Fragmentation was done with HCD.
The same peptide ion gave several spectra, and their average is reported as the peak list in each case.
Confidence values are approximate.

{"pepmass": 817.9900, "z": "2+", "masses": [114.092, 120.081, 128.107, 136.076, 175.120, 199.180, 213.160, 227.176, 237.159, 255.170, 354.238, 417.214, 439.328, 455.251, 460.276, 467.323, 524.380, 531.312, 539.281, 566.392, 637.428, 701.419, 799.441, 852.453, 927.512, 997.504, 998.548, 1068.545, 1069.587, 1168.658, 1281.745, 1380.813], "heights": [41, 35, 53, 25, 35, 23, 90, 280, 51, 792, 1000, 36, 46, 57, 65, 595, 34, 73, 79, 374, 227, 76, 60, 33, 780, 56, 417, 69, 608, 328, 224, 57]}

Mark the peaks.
[(460.276, "y_4"), (531.312, "y_5 +A"), (701.419, "y_7 +GI"), (927.512, "y_9 +PE"), (998.548, "y_10 +A"), (1069.587, "y_11 +A"), (1168.658, "y_12 +V"), (1281.745, "y_13 +L"), (1380.813, "y_14 +V"), (255.170, "b_2 +[+42.0106]-VL"), (354.238, "b_3 +V"), (467.323, "b_4 +L"), (566.392, "b_5 +V"), (637.428, "b_6 +A"), (455.251, "y_9-H2O^2+"), (237.159, "b_2-H2O"), (114.092, "a_1"), (227.176, "a_2"), (439.328, "a_4"), (213.160, "int LV"), (539.281, "int PEGIAA")]

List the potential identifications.
- [+42.0106]-VLVLVAAPEGIAALEK (very high)